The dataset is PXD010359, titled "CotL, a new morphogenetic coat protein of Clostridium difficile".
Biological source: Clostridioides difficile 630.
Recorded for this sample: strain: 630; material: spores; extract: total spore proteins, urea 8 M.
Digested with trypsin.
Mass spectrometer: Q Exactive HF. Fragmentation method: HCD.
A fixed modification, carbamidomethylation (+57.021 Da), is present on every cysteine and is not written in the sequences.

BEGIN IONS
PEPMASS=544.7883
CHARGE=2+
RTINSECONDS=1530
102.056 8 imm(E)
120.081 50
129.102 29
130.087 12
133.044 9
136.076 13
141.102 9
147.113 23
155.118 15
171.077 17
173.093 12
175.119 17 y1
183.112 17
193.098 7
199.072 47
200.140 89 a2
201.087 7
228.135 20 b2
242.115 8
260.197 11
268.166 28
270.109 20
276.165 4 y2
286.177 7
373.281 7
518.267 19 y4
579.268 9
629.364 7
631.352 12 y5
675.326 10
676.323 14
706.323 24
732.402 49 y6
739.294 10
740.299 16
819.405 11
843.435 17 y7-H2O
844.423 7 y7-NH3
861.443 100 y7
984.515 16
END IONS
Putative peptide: NIETINQTR (confident, 99%)
Modifications: none
Chemical formula: C44H77N15O17
Calculated mass: 1087.5622 Da
Cleavages seen: 6 of 8
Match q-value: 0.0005
Protein: Transcriptional regulator, RpiR family (CD630_30440, Q184N2)
Protein positions: 103-111
Taxon: Clostridioides difficile
Order taken from the database: N1-I2, N6-Q7